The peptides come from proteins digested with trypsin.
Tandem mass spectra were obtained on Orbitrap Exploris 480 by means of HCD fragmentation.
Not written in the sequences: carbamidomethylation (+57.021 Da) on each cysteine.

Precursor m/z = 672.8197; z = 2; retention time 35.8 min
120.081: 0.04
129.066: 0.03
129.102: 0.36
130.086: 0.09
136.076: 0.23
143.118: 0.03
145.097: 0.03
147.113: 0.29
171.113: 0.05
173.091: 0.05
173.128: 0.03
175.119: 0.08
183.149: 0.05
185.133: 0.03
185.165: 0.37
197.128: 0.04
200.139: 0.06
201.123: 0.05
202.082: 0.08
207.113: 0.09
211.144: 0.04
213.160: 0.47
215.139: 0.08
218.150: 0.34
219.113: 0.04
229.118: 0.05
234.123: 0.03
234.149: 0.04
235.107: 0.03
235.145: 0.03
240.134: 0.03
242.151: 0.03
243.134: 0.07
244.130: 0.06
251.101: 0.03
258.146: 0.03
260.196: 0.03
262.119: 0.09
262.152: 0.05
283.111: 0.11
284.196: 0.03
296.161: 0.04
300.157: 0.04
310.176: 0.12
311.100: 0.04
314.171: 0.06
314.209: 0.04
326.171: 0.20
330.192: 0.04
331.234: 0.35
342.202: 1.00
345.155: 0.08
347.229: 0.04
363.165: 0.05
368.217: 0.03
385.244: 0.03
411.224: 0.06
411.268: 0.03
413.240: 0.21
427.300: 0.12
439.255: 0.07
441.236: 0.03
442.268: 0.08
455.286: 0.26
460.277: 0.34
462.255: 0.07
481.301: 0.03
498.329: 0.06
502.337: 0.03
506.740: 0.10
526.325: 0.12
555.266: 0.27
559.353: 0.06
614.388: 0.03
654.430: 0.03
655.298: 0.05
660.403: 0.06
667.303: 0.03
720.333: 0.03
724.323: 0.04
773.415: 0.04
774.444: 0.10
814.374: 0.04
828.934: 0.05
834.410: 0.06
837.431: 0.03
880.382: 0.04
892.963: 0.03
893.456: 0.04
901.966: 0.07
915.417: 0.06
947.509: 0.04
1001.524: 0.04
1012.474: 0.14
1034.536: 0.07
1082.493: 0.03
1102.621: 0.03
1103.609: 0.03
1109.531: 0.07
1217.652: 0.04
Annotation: 147.113 y1 +K, 667.303 y5, 814.374 y6 +F, 915.417 y7 +T, 1012.474 y8 +P, 506.740 y8²⁺, 1109.531 y9 +P, 555.266 y9²⁺, 235.107 b2 +AY, 129.102 y1-H2O, 130.086 y1-NH3, 258.146 y2-H2O, 207.113 a2, 120.081 immonium F, 136.076 immonium Y
Top candidate: AYPPTFNYNEK isolated at M+1 (prob. 0.85)
Chemical formula: C63H86N14O19; Monoisotopic mass: 1342.6194 Da; Intensity explained: 20%; Cleavages seen: 6 of 10; Precursor neutral mass: 1343.625 Da (M+1 peak)